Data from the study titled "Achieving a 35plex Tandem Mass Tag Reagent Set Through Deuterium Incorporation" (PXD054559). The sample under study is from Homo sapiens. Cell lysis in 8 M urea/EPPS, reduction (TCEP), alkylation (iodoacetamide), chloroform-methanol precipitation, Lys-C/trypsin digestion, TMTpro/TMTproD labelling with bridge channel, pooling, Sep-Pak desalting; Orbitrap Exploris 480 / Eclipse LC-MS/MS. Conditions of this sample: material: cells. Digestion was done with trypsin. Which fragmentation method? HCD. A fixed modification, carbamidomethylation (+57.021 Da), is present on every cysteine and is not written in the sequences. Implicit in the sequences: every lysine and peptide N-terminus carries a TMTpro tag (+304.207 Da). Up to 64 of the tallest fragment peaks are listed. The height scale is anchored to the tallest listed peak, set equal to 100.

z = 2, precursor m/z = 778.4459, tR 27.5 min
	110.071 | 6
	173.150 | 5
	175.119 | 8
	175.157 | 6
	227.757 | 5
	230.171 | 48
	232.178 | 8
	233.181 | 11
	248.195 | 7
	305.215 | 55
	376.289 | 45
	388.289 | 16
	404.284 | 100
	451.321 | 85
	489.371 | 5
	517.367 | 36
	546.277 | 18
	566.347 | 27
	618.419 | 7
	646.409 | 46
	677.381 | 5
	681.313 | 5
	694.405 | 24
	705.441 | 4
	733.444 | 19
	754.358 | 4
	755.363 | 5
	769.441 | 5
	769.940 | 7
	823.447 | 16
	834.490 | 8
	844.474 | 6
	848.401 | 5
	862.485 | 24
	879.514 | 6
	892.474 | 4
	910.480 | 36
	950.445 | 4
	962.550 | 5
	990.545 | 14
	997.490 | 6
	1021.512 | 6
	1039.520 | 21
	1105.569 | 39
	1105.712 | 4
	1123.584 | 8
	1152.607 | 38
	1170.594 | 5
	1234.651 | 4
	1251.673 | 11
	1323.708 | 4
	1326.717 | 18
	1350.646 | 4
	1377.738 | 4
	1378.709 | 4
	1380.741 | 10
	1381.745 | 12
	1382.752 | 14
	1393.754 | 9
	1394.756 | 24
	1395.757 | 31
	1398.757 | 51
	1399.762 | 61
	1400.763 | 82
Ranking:
* VLESEQDK 0.99
Elemental formula: C55[13C]14H116N12[15N]4O23
Intensity explained: 56%
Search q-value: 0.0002
Protein match: Eukaryotic translation initiation factor 4 gamma 3 (EIF4G3, O43432)
Residues: 540-547
Species: Homo sapiens
Observed mass: 1554.877 Da
Fragment ions: 305.22 cleaved tag | 376.29 a1 | 404.28 b1 | 451.32 y1 | 489.37 a2 | 517.37 b2 | 566.35 y2 | 618.42 a3 | 646.41 b3 | 677.38 y3-NH3 | 694.41 y3 | 733.44 b4 | 769.44 prec-H2O++ | 769.94 prec-H2O++ iso1 | 823.45 y4 | 834.49 a5 | 844.47 b5-H2O | 862.49 b5 | 892.47 y5-H2O | 910.48 y5 | 962.55 a6 | 990.55 b6 | 1021.51 y6-H2O | 1039.52 y6 | 1105.57 b7 | 1152.61 y7